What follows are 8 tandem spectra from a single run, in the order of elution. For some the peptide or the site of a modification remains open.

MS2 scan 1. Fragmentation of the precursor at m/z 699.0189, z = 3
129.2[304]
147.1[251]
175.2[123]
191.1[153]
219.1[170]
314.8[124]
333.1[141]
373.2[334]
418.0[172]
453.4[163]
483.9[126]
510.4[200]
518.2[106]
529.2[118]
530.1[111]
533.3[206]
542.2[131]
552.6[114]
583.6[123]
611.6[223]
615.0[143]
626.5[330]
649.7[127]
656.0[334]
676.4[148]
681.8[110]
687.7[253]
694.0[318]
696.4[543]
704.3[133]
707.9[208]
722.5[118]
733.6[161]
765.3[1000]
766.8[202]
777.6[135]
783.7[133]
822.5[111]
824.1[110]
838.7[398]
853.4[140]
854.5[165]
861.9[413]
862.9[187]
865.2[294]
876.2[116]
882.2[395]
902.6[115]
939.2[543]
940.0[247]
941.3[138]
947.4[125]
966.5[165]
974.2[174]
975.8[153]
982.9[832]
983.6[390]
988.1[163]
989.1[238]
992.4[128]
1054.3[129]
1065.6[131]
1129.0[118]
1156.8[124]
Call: MSNSFHGIRPPQLEQPEK - 99%
Molecular formula: C91H143N27O28S
Precursor mass error: +1.5 ppm
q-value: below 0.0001
Protein match: Rho-related BTB domain-containing protein 3 (RHOBTB3, O94955)
Order not shown by the fragments: G7-I8, P10-L13, E14-Q15, P16-E17
Fragment assignments:
129.2[304] y1-H2O
147.1[251] y1
175.2[123] n/a
191.1[153] a2
219.1[170] b2
314.8[124] n/a
333.1[141] b3
373.2[334] y3
418.0[172] n/a
453.4[163] n/a
483.9[126] n/a
510.4[200] y13+++
518.2[106] n/a
529.2[118] n/a
530.1[111] n/a
533.3[206] y9++
542.2[131] n/a
552.6[114] n/a
583.6[123] n/a
611.6[223] y10++
615.0[143] n/a
626.5[330] y16+++
649.7[127] n/a
656.0[334] n/a
676.4[148] n/a
681.8[110] n/a
687.7[253] n/a
694.0[318] n/a
696.4[543] y12++
704.3[133] b6
707.9[208] n/a
722.5[118] n/a
733.6[161] b13++
765.3[1000] y13++
766.8[202] n/a
777.6[135] n/a
783.7[133] n/a
822.5[111] n/a
824.1[110] n/a
838.7[398] y14++
853.4[140] n/a
854.5[165] n/a
861.9[413] b15++
862.9[187] n/a
865.2[294] n/a
876.2[116] n/a
882.2[395] y15++
902.6[115] n/a
939.2[543] y16++
940.0[247] n/a
941.3[138] n/a
947.4[125] n/a
966.5[165] n/a
974.2[174] n/a
975.8[153] n/a
982.9[832] y17++
983.6[390] n/a
988.1[163] n/a
989.1[238] n/a
992.4[128] n/a
1054.3[129] n/a
1065.6[131] y9
1129.0[118] n/a
1156.8[124] n/a

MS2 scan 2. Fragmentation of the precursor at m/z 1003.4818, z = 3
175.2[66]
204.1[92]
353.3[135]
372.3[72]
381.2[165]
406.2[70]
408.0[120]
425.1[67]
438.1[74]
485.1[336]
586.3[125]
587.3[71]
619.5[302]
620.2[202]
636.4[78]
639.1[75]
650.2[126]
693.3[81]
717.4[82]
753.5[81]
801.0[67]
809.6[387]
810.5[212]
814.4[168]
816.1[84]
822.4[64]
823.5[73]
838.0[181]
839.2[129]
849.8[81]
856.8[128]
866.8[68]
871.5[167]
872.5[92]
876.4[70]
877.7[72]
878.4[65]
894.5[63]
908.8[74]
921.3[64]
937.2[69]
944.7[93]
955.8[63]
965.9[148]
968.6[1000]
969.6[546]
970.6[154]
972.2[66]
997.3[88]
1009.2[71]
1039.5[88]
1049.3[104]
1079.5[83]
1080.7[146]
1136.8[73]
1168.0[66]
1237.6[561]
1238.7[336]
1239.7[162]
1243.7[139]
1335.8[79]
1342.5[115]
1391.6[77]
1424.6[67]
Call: GPQGLQGQQGGAGPTGPPGEPGDPGPMGPIGSR - 90%
Molecular formula: C126H198N40O44S
Precursor mass error: +1.0 ppm
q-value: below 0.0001
Protein match: Collagen alpha-2(V) chain (COL5A2, P05997)
Order not shown by the fragments: G1-Q9, G10-A12, P14-T15, P17-E20, P21-D23, G28-S32
Fragment assignments:
175.2[66] y1
204.1[92] n/a
353.3[135] n/a
372.3[72] n/a
381.2[165] n/a
406.2[70] n/a
408.0[120] y8++
425.1[67] n/a
438.1[74] n/a
485.1[336] y10++
586.3[125] y6
587.3[71] n/a
619.5[302] y13++
620.2[202] n/a
636.4[78] n/a
639.1[75] n/a
650.2[126] n/a
693.3[81] n/a
717.4[82] y7
753.5[81] n/a
801.0[67] n/a
809.6[387] y17++
810.5[212] n/a
814.4[168] y8
816.1[84] n/a
822.4[64] n/a
823.5[73] n/a
838.0[181] y18++
839.2[129] n/a
849.8[81] n/a
856.8[128] n/a
866.8[68] n/a
871.5[167] y9
872.5[92] y9 isotope
876.4[70] b9-H2O
877.7[72] n/a
878.4[65] n/a
894.5[63] b9
908.8[74] n/a
921.3[64] n/a
937.2[69] y20++
944.7[93] n/a
955.8[63] n/a
965.9[148] y21++
968.6[1000] y10
969.6[546] y10 isotope
970.6[154] n/a
972.2[66] n/a
997.3[88] n/a
1009.2[71] n/a
1039.5[88] n/a
1049.3[104] n/a
1079.5[83] b12
1080.7[146] n/a
1136.8[73] n/a
1168.0[66] n/a
1237.6[561] y13
1238.7[336] y13 isotope
1239.7[162] n/a
1243.7[139] n/a
1335.8[79] n/a
1342.5[115] n/a
1391.6[77] b16
1424.6[67] n/a

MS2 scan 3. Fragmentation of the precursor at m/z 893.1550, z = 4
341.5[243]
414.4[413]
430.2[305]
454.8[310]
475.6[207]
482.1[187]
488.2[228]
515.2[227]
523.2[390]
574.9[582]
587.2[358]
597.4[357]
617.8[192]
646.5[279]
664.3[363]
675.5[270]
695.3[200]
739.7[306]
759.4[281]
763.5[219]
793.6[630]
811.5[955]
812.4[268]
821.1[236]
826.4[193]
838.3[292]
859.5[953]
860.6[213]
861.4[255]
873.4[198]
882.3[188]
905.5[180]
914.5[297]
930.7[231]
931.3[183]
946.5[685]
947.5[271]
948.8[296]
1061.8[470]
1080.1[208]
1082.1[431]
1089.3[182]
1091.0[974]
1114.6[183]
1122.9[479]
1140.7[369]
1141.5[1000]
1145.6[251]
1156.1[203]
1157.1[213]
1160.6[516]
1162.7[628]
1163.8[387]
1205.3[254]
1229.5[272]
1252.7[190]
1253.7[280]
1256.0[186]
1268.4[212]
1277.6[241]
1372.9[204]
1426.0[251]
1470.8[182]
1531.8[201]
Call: ESQHTVEPLGSSPC(cam)C(cam)HQMDVQTDSPSLSVTAGK - 99%
Molecular formula: C145H233N43O56S3
Precursor mass error: +1.1 ppm
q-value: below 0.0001
Protein match: Consortin (CNST, Q6PJW8)
Order not shown by the fragments: E1-H4, T5-E7, L9-S12, P13-D19, P25-S26, L27-S28, V29-A31, G32-K33
Fragment assignments:
341.5[243] n/a
414.4[413] n/a
430.2[305] y9++
454.8[310] b8++
475.6[207] y5
482.1[187] b4
488.2[228] n/a
515.2[227] n/a
523.2[390] n/a
574.9[582] n/a
587.2[358] n/a
597.4[357] n/a
617.8[192] n/a
646.5[279] n/a
664.3[363] b6-H2O
675.5[270] y7
695.3[200] n/a
739.7[306] n/a
759.4[281] n/a
763.5[219] n/a
793.6[630] n/a
811.5[955] b7
812.4[268] b7 isotope
821.1[236] n/a
826.4[193] n/a
838.3[292] n/a
859.5[953] y9
860.6[213] y9 isotope
861.4[255] n/a
873.4[198] n/a
882.3[188] y17++ or y25-H2O+++
905.5[180] n/a
914.5[297] n/a
930.7[231] n/a
931.3[183] n/a
946.5[685] y10
947.5[271] y10 isotope
948.8[296] n/a
1061.8[470] y11
1080.1[208] n/a
1082.1[431] b19-H2O++
1089.3[182] n/a
1091.0[974] b19++
1114.6[183] n/a
1122.9[479] b31+++
1140.7[369] b20++
1141.5[1000] n/a
1145.6[251] y12-NH3
1156.1[203] n/a
1157.1[213] n/a
1160.6[516] n/a
1162.7[628] y12
1163.8[387] y12 isotope
1205.3[254] n/a
1229.5[272] n/a
1252.7[190] b12
1253.7[280] n/a
1256.0[186] n/a
1268.4[212] n/a
1277.6[241] n/a
1372.9[204] n/a
1426.0[251] n/a
1470.8[182] n/a
1531.8[201] n/a

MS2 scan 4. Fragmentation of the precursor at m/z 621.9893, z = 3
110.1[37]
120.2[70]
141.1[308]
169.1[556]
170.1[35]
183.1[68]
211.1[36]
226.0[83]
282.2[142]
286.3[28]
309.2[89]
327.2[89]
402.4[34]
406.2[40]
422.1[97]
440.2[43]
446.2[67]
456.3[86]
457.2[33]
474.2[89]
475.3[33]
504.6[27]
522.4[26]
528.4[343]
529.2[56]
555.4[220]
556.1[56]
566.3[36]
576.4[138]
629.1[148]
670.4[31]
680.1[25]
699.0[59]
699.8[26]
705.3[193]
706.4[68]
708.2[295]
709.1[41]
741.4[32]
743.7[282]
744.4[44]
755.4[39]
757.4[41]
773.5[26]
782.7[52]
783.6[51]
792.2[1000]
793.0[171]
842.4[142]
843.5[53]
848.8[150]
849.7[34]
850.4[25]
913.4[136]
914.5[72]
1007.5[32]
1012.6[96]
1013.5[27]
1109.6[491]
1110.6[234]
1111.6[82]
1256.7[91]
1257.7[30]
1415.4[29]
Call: APLPAGTFPVAHEAVAC(cam)R - 99%
Molecular formula: C83H130N24O23S
Precursor mass error: -0.0 ppm
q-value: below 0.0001
Protein match: Kelch domain-containing protein 7B (KLHDC7B, Q96G42)
Order not shown by the fragments: A1-P2, G6-T7, A14-V15, A16-R18
Fragment assignments:
110.1[37] immonium H
120.2[70] immonium F
141.1[308] a2
169.1[556] b2
170.1[35] n/a
183.1[68] n/a
211.1[36] n/a
226.0[83] n/a
282.2[142] b3
286.3[28] n/a
309.2[89] n/a
327.2[89] n/a
402.4[34] n/a
406.2[40] y3
422.1[97] y7++
440.2[43] n/a
446.2[67] n/a
456.3[86] n/a
457.2[33] n/a
474.2[89] n/a
475.3[33] n/a
504.6[27] n/a
522.4[26] n/a
528.4[343] y15+++
529.2[56] n/a
555.4[220] y10++
556.1[56] n/a
566.3[36] n/a
576.4[138] y5
629.1[148] y11++
670.4[31] y12-H2O++
680.1[25] n/a
699.0[59] y13-H2O++
699.8[26] n/a
705.3[193] y6
706.4[68] y6 isotope
708.2[295] y13++
709.1[41] n/a
741.4[32] n/a
743.7[282] y14++
744.4[44] n/a
755.4[39] b8
757.4[41] n/a
773.5[26] n/a
782.7[52] n/a
783.6[51] n/a
792.2[1000] y15++
793.0[171] n/a
842.4[142] y7
843.5[53] y7 isotope
848.8[150] y16++
849.7[34] n/a
850.4[25] n/a
913.4[136] y8
914.5[72] y8 isotope
1007.5[32] n/a
1012.6[96] y9
1013.5[27] y9 isotope
1109.6[491] y10
1110.6[234] y10 isotope
1111.6[82] n/a
1256.7[91] y11
1257.7[30] y11 isotope
1415.4[29] n/a

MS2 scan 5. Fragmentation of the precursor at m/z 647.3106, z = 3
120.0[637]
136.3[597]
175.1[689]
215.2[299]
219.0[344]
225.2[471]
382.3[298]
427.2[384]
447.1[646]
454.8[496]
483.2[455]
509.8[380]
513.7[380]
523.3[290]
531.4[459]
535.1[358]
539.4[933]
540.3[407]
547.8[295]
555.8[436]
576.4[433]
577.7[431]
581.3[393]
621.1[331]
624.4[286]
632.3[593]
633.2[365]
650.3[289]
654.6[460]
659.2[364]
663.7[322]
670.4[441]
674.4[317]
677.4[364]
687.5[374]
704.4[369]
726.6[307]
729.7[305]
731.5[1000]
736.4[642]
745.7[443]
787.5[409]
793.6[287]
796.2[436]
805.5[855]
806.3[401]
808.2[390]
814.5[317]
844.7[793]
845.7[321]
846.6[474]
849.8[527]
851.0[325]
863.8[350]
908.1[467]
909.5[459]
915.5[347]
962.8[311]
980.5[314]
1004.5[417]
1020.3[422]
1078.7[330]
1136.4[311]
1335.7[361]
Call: unknown

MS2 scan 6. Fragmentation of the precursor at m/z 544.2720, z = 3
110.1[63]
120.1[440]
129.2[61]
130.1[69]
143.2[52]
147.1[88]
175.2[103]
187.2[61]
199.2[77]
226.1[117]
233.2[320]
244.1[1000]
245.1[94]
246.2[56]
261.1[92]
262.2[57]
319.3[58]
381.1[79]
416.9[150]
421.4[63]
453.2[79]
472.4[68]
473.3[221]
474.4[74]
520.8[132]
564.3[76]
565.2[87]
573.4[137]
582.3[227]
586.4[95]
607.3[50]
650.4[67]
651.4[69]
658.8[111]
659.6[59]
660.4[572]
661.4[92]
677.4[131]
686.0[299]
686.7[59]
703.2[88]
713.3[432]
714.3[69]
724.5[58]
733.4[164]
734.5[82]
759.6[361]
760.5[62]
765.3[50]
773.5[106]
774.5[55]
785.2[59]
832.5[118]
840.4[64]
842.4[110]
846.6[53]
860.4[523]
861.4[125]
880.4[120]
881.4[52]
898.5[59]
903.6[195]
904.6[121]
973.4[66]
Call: unassigned

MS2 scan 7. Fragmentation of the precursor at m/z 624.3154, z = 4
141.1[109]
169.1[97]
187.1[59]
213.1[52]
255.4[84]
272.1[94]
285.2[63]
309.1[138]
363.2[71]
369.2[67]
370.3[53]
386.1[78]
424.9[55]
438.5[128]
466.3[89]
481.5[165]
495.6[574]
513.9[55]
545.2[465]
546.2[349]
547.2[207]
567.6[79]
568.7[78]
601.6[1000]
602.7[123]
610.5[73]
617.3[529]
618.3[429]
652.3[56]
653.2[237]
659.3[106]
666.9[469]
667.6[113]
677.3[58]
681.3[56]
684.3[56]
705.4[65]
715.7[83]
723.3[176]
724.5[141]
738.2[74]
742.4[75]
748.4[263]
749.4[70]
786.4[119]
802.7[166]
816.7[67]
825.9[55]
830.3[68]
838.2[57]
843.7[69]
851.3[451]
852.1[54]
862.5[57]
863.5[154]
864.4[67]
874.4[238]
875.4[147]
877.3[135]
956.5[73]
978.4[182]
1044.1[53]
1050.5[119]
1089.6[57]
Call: RLGIPDSHIVLMLADDMAC(cam)NPR - 99%
Molecular formula: C105H176N32O32S3
Precursor mass error: +1.4 ppm
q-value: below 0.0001
Protein match: GPI-anchor transamidase (PIGK, Q92643)
Order not shown by the fragments: R1-D6, S7-I9, V10-L11, L13-A14, A18-C19, P21-R22
Fragment assignments:
141.1[109] n/a
169.1[97] n/a
187.1[59] n/a
213.1[52] n/a
255.4[84] n/a
272.1[94] y2
285.2[63] n/a
309.1[138] n/a
363.2[71] n/a
369.2[67] y3-NH3
370.3[53] n/a
386.1[78] y3
424.9[55] n/a
438.5[128] n/a
466.3[89] n/a
481.5[165] n/a
495.6[574] b9++
513.9[55] n/a
545.2[465] n/a
546.2[349] n/a
547.2[207] n/a
567.6[79] n/a
568.7[78] n/a
601.6[1000] b11++
602.7[123] n/a
610.5[73] n/a
617.3[529] y5
618.3[429] n/a
652.3[56] b6
653.2[237] n/a
659.3[106] n/a
666.9[469] b12++
667.6[113] n/a
677.3[58] n/a
681.3[56] n/a
684.3[56] n/a
705.4[65] n/a
715.7[83] n/a
723.3[176] b13++ or y19+++
724.5[141] n/a
738.2[74] n/a
742.4[75] n/a
748.4[263] y6
749.4[70] y6 isotope
786.4[119] n/a
802.7[166] n/a
816.7[67] b15++
825.9[55] n/a
830.3[68] n/a
838.2[57] n/a
843.7[69] n/a
851.3[451] n/a
852.1[54] n/a
862.5[57] n/a
863.5[154] y7
864.4[67] y7 isotope
874.4[238] b16++
875.4[147] n/a
877.3[135] n/a
956.5[73] n/a
978.4[182] y8
1044.1[53] n/a
1050.5[119] n/a
1089.6[57] n/a

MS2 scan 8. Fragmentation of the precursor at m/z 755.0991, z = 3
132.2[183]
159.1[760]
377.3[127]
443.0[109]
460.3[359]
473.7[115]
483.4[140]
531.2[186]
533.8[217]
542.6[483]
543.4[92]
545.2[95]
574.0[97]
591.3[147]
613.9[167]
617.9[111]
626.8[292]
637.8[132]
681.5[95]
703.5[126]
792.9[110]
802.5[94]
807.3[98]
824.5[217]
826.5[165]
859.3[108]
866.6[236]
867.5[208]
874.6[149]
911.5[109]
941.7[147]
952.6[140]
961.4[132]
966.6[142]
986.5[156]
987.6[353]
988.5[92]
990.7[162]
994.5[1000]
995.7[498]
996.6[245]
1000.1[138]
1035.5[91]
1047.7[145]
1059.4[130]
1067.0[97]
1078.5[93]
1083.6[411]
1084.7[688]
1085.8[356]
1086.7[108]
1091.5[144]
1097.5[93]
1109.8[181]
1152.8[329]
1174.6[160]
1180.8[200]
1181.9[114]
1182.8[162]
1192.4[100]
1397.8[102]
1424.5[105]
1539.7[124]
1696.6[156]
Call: RPLVTADIQWPNGITLDLIK - 90%
Molecular formula: C104H171N27O29
Precursor mass error: +0.8 ppm
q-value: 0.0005
Protein match: Very low-density lipoprotein receptor (VLDLR, P98155)
Order not shown by the fragments: R1-D7, N12-I19
Fragment assignments:
132.2[183] n/a
159.1[760] immonium W
377.3[127] b7++
443.0[109] n/a
460.3[359] n/a
473.7[115] n/a
483.4[140] n/a
531.2[186] n/a
533.8[217] n/a
542.6[483] y10++
543.4[92] n/a
545.2[95] n/a
574.0[97] n/a
591.3[147] n/a
613.9[167] n/a
617.9[111] n/a
626.8[292] n/a
637.8[132] n/a
681.5[95] n/a
703.5[126] n/a
792.9[110] n/a
802.5[94] n/a
807.3[98] n/a
824.5[217] n/a
826.5[165] n/a
859.3[108] n/a
866.6[236] b8
867.5[208] n/a
874.6[149] n/a
911.5[109] n/a
941.7[147] n/a
952.6[140] n/a
961.4[132] n/a
966.6[142] a9
986.5[156] y9
987.6[353] n/a
988.5[92] n/a
990.7[162] n/a
994.5[1000] b9
995.7[498] b9 isotope
996.6[245] n/a
1000.1[138] n/a
1035.5[91] n/a
1047.7[145] n/a
1059.4[130] b19++
1067.0[97] n/a
1078.5[93] n/a
1083.6[411] y10
1084.7[688] n/a
1085.8[356] n/a
1086.7[108] n/a
1091.5[144] n/a
1097.5[93] n/a
1109.8[181] n/a
1152.8[329] n/a
1174.6[160] n/a
1180.8[200] b10
1181.9[114] b10 isotope
1182.8[162] n/a
1192.4[100] n/a
1397.8[102] y12
1424.5[105] n/a
1539.7[124] n/a
1696.6[156] n/a

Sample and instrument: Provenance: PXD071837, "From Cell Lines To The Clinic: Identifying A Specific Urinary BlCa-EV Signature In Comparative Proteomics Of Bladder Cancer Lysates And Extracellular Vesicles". Organism(s): Homo sapiens. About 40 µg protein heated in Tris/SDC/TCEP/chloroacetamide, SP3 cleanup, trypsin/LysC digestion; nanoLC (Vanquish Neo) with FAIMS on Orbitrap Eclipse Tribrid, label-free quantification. Protease used: trypsin. Spectra were recorded on Orbitrap Eclipse using HCD fragmentation. The fragment scans are low resolution (about ±0.5 m/z).